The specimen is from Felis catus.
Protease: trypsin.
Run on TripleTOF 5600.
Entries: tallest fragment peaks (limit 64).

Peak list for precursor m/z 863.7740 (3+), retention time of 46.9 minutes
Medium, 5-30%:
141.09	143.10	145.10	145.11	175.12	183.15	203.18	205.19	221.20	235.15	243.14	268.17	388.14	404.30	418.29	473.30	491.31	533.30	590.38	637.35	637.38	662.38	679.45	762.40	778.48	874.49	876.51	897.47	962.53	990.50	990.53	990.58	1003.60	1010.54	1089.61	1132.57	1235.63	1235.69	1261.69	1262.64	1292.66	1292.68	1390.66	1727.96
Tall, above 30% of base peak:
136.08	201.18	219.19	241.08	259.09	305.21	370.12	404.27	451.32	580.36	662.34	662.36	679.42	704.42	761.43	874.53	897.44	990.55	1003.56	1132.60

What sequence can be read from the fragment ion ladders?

Precursor m/z 863.7740, charge 3+, neutral mass 2588.300 Da.

y series | from C-terminus | start H2O + H+ (19.018):
y1 451.32: +432.30 = K(+304.21)
y2 580.36: +129.04 = E
y3 679.42: +99.06 = V
y4 778.48: +99.06 = V
Remainder from the last y ion to MH+: 1810.83 = an unresolved gap

In the b series, reading runs from the N-terminus and begins at a proton (1.007):
b1 404.27: +403.26 = V with the terminal +304.21
b3 662.36: +258.09 = maybe E + E
b4 761.43: +99.07 = V
b5 874.53: +113.10 = L/I
b6 1003.56: +129.03 = E
b7 1132.60: +129.04 = E

b 1132.60 plus y 778.48 differs from the neutral mass plus two protons by 679.23 = an unresolved gap

From these steps alone: [iTRAQ8plex]-V{258.09}VLEE{679.23}VVEK[iTRAQ8plex]. L stands for leucine or isoleucine, which have the same mass.

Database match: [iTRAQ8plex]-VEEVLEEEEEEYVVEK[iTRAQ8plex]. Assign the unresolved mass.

The gap of 258.09 is EE, calculated 258.085.
The gap of 679.23 is EEEEY, calculated 679.234.
Total: 2588.321 Da calculated, 2588.300 Da from the precursor.

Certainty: very high
Peak identities: b4 = 761.43 | b1 = 404.27 | y1 = 451.32 | y2 = 580.36 | b6 = 1003.56 | immonium Y = 136.08 | y3 = 679.42 | b5 = 874.53 | b3 = 662.36 | intact tag = 305.21 | b7 = 1132.60 | y4 = 778.48 | b9 = 1390.66
Likely co-fragmented peptide: [iTRAQ8plex]-VSVNTANVPLGPQLMEVTVYR, charge 3, m/z 864.47; its peaks: y1 = 175.12 | b2 = 491.31 | b4 = 704.42 | b6 = 876.51 | y7 = 897.44 | y10 = 1235.63 | y11 = 1292.66